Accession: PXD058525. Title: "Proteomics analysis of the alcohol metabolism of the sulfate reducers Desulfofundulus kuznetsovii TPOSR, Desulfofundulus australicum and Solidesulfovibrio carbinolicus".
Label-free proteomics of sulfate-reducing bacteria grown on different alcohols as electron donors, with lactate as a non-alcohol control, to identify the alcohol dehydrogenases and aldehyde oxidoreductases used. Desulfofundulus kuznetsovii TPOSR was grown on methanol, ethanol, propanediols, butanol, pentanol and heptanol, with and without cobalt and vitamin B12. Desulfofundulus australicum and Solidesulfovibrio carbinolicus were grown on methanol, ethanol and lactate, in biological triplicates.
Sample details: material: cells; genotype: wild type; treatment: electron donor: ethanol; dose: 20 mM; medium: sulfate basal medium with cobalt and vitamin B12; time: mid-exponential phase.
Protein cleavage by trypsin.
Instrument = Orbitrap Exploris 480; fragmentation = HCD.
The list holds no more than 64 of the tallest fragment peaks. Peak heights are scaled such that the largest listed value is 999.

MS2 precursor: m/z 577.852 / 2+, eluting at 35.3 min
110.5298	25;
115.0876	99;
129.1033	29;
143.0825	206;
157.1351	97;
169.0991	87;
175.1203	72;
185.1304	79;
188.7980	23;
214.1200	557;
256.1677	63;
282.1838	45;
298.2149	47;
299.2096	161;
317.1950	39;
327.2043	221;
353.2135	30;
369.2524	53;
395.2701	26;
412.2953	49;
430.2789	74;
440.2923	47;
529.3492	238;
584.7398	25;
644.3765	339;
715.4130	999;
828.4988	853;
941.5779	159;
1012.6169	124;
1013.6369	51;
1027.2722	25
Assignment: AAALLADVLAAR
Posterior probability: 0.99
Molecular formula: C51H91N15O15
Share of listed intensity explained: 93%
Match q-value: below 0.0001
Residues the ladder does not order: none
Fragment matches:
| m/z | ion |
|---|---|
| 175.1203 | y1+ |
| 317.1950 | y3+ |
| 430.2789 | y4+ |
| 529.3492 | y5+ |
| 644.3765 | y6+ |
| 715.4130 | y7+ |
| 828.4988 | y8+ |
| 941.5779 | y9+ |
| 1012.6169 | y10+ |
| 143.0825 | b2+ |
| 214.1200 | b3+ |
| 327.2043 | b4+ |
| 440.2923 | b5+ |
| 115.0876 | a2+ |
| 299.2096 | a4+ |
| 412.2953 | a5+ |
| 157.1351 | int AL-CO |
| 185.1304 | int AL |
| 256.1677 | int AAL |
| 298.2149 | int ALL |
| 369.2524 | int AALL |